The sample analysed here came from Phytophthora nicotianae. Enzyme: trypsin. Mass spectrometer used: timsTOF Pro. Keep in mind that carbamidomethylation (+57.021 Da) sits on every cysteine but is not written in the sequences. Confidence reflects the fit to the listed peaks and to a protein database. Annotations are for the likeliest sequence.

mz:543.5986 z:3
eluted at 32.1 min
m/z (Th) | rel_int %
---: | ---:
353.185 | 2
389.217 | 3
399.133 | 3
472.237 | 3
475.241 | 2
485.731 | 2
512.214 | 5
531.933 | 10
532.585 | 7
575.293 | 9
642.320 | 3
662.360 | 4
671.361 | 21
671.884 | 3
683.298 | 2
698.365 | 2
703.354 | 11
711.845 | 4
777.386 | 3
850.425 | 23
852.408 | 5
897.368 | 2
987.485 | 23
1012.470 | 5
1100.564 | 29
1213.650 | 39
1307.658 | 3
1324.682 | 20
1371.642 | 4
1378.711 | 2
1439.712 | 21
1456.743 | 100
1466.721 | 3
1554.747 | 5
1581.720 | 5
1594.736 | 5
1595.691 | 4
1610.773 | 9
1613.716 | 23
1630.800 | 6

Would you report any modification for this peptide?
The answer is no.

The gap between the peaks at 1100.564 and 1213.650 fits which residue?
Gap of 113.086 observed, consistent with residue mass 113.084 for leucine or isoleucine (L/I).

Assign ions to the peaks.
y3 389.217
y7-NH3^2 485.731
y4 575.293
b6 642.320
y10-H2O^2 662.360
y10^2 671.361
y5 703.354
y12-H2O^2 777.386
y6 850.425
y7 987.485
y8 1100.564
y9 1213.650
y10-NH3 1324.682
y11-NH3 1439.712
y11 1456.743
y12-NH3 1554.747

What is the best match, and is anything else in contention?
GDDQLLHFQWVDR (high, 99%)

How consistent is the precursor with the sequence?
A theoretical m/z of 543.5987 puts the error at -0.2 ppm.

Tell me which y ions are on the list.
y3, y4, y5, y6, y7, y8, y9, y10 and y11.